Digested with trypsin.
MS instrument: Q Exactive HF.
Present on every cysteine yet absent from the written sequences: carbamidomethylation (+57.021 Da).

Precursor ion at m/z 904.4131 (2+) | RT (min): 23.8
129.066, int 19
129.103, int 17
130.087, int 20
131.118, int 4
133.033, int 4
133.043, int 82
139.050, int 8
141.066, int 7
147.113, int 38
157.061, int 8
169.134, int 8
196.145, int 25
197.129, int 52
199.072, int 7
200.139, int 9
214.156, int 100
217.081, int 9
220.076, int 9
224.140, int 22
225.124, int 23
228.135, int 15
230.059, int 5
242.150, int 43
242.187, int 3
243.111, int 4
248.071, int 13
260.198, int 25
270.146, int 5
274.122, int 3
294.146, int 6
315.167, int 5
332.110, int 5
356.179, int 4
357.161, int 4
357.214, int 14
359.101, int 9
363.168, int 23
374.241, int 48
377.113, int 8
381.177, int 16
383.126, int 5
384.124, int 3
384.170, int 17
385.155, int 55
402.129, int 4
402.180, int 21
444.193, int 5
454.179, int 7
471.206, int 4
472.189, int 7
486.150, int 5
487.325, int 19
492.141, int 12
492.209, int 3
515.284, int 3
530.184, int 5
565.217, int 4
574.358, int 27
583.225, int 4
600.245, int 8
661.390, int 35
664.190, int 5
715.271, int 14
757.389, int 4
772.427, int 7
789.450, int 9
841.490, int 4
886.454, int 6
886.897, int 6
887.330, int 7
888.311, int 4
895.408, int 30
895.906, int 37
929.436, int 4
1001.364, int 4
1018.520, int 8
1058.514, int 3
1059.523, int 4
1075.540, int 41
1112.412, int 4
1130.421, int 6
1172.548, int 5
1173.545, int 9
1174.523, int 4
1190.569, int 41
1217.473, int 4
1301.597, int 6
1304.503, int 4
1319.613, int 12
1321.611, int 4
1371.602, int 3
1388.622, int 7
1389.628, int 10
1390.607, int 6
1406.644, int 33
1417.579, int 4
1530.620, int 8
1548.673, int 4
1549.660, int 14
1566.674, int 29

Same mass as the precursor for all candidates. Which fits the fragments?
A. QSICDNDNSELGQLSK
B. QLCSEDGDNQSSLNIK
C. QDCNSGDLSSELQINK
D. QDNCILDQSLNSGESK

B = QLCSEDGDNQSSLNIK. Matched fragment ions of the b and y series: 2 for A, 15 for B, 2 for C and 3 for D.

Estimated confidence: confident
Assignments: 129.103 (y_1-H2O); 130.087 (y_1-NH3); 133.043 (imm. C(cam)); 147.113 (y_1); 199.072 (internal SE-H2O); 200.139 (internal LN-CO); 214.156 (a_2); 217.081 (internal SE); 220.076 (internal CS-CO); 224.140 (b_2-H2O); 225.124 (b_2-NH3); 228.135 (internal LN); 230.059 (internal CS-H2O); 242.150 (b_2); 242.187 (y_2-H2O); 243.111 (internal NQ); 248.071 (internal CS); 260.198 (y_2); 274.122 (internal LC); 315.167 (internal SLN); 332.110 (internal SED); 357.214 (y_3-NH3); 359.101 (internal CSE-H2O); 374.241 (y_3); 377.113 (internal CSE); 384.170 (b_3-H2O); 385.155 (b_3-NH3); 402.129 (internal DGDN); 402.180 (b_3); 471.206 (b_4-H2O); 472.189 (b_4-NH3); 487.325 (y_4); 492.141 (internal CSED); 574.358 (y_5); 600.245 (b_5-H2O); 661.390 (y_6); 715.271 (b_6-H2O); 772.427 (y_7-NH3); 789.450 (y_7); 887.330 (b_8-H2O); 888.311 (b_8-NH3); 895.408 (p-H2O^2); 895.906 (p-NH3^2); 1001.364 (b_9-H2O); 1018.520 (y_9); 1058.514 (y_10-NH3); 1059.523 (y_10-NH3 iso1); 1075.540 (y_10); 1172.548 (y_11-H2O); 1173.545 (y_11-NH3); 1190.569 (y_11); 1301.597 (y_12-H2O); 1319.613 (y_12); 1388.622 (y_13-H2O); 1389.628 (y_13-NH3); 1406.644 (y_13); 1530.620 (b_14-H2O); 1548.673 (y_14-H2O); 1549.660 (y_14-NH3); 1566.674 (y_14)